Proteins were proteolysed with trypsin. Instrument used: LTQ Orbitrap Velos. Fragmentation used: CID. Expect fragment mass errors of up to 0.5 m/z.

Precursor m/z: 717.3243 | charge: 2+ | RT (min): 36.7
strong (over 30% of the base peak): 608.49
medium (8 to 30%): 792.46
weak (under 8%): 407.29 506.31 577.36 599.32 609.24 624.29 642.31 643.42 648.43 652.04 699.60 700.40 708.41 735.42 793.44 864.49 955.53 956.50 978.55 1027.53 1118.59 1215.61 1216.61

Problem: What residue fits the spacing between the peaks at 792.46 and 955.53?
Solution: Peak-to-peak difference 163.07; matches tyrosine (Y), residue mass 163.06.

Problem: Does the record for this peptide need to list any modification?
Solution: No.

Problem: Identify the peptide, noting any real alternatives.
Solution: MSPYYGSAAVMEK 99%

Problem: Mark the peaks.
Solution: 608.49 (y11++), 792.46 (y8), 708.41 (precursor-H2O++), 955.53 (y9), 642.31 (b5), 652.04 (y12++), 1215.61 (y11), 793.44 (y8 13C), 956.50 (y9 13C), 1216.61 (y11 13C), 407.29 (y3), 1027.53 (b10), 577.36 (y5), 643.42 (b5 13C), 624.29 (b5-H2O), 506.31 (y4)

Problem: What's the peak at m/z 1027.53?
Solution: The peak at m/z 1027.53 belongs to b10, i.e. the first 10 residues (MSPYYGSAAV), charge 1+.

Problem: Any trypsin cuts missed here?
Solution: None.

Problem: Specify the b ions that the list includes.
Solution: b5 and b10.

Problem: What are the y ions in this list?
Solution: y3, y4, y5, y8, y9, y11 and y12.